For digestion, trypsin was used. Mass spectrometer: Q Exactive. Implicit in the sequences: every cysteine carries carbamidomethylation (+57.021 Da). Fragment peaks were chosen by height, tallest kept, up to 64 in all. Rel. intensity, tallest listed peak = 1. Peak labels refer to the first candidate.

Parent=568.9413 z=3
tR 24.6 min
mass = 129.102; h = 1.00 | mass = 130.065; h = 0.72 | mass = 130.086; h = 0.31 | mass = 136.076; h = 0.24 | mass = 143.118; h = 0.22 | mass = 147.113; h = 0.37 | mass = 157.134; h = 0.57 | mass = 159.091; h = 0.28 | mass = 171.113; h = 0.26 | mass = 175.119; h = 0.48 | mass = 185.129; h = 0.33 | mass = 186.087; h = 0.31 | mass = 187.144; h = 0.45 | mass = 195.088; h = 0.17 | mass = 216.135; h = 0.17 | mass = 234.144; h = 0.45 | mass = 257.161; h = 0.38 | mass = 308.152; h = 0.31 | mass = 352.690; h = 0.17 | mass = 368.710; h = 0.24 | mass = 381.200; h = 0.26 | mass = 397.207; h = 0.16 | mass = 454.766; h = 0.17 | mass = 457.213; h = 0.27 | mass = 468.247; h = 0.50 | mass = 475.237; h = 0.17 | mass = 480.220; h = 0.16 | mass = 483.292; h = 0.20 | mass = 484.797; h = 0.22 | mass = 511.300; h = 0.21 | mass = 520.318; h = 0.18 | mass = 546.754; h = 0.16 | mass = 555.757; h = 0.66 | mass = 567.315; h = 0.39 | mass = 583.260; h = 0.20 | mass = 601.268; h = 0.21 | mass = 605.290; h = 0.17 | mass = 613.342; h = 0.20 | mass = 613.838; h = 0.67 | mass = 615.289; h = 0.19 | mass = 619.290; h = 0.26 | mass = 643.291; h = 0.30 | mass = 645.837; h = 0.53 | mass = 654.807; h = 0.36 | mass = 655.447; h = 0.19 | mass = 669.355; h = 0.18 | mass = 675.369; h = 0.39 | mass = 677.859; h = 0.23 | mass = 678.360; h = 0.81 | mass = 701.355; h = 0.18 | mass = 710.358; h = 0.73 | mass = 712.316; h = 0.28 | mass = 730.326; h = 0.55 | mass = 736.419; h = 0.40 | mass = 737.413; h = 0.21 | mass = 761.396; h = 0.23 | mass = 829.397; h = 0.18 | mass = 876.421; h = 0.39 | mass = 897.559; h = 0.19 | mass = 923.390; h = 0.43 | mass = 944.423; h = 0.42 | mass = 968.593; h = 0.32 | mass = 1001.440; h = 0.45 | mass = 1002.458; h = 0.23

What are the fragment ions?
- 147.113: y1 +K
- 234.144: y2 +S
- 397.207: y3 +Y
- 468.247: y4 +A
- 567.315: y5 +V
- 352.690: y6^2+ +H
- 761.396: y7 +G
- 381.200: y7^2+
- 876.421: y8 +D
- 457.213: b4
- 643.291: b5 +W
- 730.326: b6 +S
- 829.397: b7 +V
- 944.423: b8 +D
- 1001.440: b9 +G
- 619.290: b11^2+ +HV
- 654.807: b12^2+ +A
- 129.102: y1-H2O
- 130.086: y1-NH3
- 216.135: y2-H2O
- 712.316: b6-H2O
- 136.076: immonium Y
- 159.091: immonium W

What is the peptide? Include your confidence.
GRENWSVDGHVAYSK
Chance of being right: 99%
Also possible: nothing close

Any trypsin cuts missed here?
Yes, 1: after R2.